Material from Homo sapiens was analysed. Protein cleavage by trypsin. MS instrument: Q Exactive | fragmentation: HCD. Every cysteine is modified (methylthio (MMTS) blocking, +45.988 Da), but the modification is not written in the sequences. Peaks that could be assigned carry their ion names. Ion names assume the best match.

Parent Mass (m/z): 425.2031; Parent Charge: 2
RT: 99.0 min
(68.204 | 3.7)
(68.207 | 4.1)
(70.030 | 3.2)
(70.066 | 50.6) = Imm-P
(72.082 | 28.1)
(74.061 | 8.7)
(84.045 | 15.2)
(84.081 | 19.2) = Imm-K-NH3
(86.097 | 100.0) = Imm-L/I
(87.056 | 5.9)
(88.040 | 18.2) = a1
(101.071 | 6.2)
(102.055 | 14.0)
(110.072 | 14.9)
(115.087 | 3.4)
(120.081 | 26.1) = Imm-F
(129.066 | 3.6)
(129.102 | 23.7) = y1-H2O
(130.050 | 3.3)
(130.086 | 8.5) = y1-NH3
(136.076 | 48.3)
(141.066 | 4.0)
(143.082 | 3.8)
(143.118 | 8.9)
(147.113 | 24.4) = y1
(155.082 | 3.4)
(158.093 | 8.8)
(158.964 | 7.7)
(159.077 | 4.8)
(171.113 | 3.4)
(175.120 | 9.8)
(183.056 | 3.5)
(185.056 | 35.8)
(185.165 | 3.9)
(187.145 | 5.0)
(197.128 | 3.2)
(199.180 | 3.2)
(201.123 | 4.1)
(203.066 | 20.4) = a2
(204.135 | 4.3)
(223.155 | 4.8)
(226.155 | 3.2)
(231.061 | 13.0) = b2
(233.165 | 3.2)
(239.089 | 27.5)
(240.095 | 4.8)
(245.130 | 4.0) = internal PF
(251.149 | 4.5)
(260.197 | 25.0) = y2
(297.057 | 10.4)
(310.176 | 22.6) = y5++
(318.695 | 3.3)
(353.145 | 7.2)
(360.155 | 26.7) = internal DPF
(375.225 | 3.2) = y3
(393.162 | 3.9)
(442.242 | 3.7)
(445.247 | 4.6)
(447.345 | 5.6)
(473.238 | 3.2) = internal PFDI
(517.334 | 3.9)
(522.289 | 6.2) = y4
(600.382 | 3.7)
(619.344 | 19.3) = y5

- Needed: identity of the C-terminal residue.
  The residue is lysine (K).

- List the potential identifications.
  DDPFDIK, probability 0.95

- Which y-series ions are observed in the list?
  y1, y2, y3, y4 and y5.

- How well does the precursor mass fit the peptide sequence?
  Calculation gives m/z 425.2031, hence an error of +0.1 ppm.